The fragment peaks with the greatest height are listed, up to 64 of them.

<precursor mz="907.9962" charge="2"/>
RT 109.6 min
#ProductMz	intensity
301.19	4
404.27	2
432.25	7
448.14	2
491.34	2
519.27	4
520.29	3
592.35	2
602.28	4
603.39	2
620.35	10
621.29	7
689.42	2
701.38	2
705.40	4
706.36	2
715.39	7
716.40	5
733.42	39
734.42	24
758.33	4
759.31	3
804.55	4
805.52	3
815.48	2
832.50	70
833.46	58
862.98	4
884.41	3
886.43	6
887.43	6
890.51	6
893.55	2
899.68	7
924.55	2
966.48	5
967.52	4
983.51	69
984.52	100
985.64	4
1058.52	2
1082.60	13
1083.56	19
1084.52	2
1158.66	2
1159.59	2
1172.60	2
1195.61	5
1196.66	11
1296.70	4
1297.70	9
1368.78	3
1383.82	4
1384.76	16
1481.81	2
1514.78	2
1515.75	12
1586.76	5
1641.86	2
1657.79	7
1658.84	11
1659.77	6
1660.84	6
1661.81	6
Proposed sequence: [+229.1629]-AMSTLVPQGGPVLC[+57.0215]R [very high, 99%]
Modifications: a TMT 6/10/11-plex tag on the N-terminus and carbamidomethylation on C14 | Formula: C75[13C]4H136N21[15N]O22S2 | Theoretical neutral mass: 1813.9746 Da | Error: +1.8 ppm | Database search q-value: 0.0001 | Protein's organism: Homo sapiens | Measured neutral mass: 1813.978 Da | Residues whose order the peaks leave open: G10-V12, L13-R15
Annotation:
m/z 448.14: y3
m/z 701.38: y6
m/z 758.33: y7
m/z 886.43: y8
m/z 983.51: y9
m/z 1082.60: y10
m/z 1195.61: y11
m/z 1296.70: y12
m/z 1383.82: y13
m/z 1514.78: y14
m/z 301.19: b1
m/z 432.25: b2
m/z 519.27: b3
m/z 620.35: b4
m/z 733.42: b5
m/z 832.50: b6
m/z 966.48: y9-NH3
m/z 602.28: b4-H2O
m/z 715.39: b5-H2O
m/z 404.27: a2
m/z 491.34: a3
m/z 592.35: a4
m/z 705.40: a5
m/z 804.55: a6
m/z 603.39: b4-H2O M+1
m/z 734.42: b5 M+1

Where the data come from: The biological source of the sample is Homo sapiens. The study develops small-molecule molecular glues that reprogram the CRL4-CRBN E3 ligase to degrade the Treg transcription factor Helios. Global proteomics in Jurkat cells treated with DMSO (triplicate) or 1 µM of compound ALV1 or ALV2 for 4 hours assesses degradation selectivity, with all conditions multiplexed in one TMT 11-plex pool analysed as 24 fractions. Sample conditions: run type: fraction series; strain: Jurkat; material: cells; health: T-cell acute lymphoblastic leukemia cell line; time: 4 hours; tmt channels: vehicle (DMSO) x3, ALV1 1 µM, ALV2 1 µM; fraction: 3. For digestion, trypsin was used. For these measurements the instrument was Orbitrap Fusion Lumos and fragmentation was done by CID. The fragment scans are low resolution (about ±0.5 m/z).